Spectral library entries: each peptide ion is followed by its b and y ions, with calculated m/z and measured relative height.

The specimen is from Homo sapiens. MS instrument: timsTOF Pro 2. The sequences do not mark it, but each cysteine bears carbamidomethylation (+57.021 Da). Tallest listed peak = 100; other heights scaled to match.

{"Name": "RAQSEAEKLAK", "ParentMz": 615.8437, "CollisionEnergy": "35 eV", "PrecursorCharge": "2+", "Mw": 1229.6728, "peaks": [[331.234,100,"y3"],[443.236,31,"b4"],[459.329,33,"y4"],[643.316,94,"b6"],[659.409,67,"y6"],[772.358,64,"b7"],[900.453,31,"b8"],[1013.537,61,"b9"],[1084.575,64,"b10"]]}

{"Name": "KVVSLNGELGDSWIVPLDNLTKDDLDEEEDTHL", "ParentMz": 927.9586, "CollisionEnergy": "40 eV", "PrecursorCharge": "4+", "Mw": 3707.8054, "peaks": [[327.239,23,"b3"],[370.208,19,"y3"],[414.235,8,"b8++"],[414.271,31,"b4"],[485.235,17,"y4"],[527.355,8,"b5"],[550.741,30,"y9++"],[556.801,21,"b11++"],[600.317,19,"b12++"],[614.278,29,"y5"],[693.357,36,"b13++"],[698.420,8,"b7"],[743.321,17,"y6"],[749.899,46,"b14++"],[780.339,8,"y13++"],[799.433,58,"b15++"],[827.462,47,"b8"],[836.881,30,"y14++"],[872.363,8,"y7"],[893.903,40,"y15++"],[940.546,42,"b9"],[951.416,37,"y16++"],[987.390,20,"y8"],[997.568,20,"b10"],[1056.484,100,"y18++"],[1100.474,8,"y9"],[1106.019,37,"y19++"],[1112.595,36,"b11"],[1162.561,19,"y20++"],[1199.627,18,"b12"],[1215.501,35,"y10"],[1255.600,32,"y21++"],[1305.177,8,"b24++"],[1330.528,9,"y11"],[1385.706,10,"b13"],[1458.623,33,"y12"],[1498.790,8,"b14"]]}

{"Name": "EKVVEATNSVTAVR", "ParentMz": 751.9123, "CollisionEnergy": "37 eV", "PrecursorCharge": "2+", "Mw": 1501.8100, "peaks": [[446.272,20,"y4"],[656.361,55,"b6"],[918.500,100,"y9"],[1047.543,38,"y10"],[1146.611,18,"y11"],[1245.680,86,"y12"]]}

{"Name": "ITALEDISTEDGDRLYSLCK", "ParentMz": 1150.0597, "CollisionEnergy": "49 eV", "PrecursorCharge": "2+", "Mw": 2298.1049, "peaks": [[307.143,100,"y2"],[507.260,18,"y4"],[643.330,77,"b6"],[670.323,20,"y5"],[756.414,18,"b7"],[1073.536,42,"b10"],[1111.556,57,"y9"],[1188.563,17,"b11"],[1543.706,37,"y13"]]}

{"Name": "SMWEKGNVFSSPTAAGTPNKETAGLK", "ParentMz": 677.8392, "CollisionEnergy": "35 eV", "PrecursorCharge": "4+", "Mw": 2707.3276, "peaks": [[317.218,16,"y3"],[388.255,19,"y4"],[405.159,8,"b3"],[479.272,41,"y9++"],[489.303,8,"y5"],[529.796,55,"y10++"],[534.202,18,"b4"],[593.825,37,"y12++"],[618.346,19,"y6"],[629.344,19,"y13++"],[679.867,100,"y14++"],[728.394,42,"y15++"],[771.910,18,"y16++"],[815.426,19,"y17++"],[833.361,18,"b7"],[860.484,8,"y8"],[888.960,9,"y18++"],[932.429,17,"b8"],[957.536,49,"y9"],[1115.605,32,"y11"],[1186.643,9,"y12"],[1455.780,19,"y15"]]}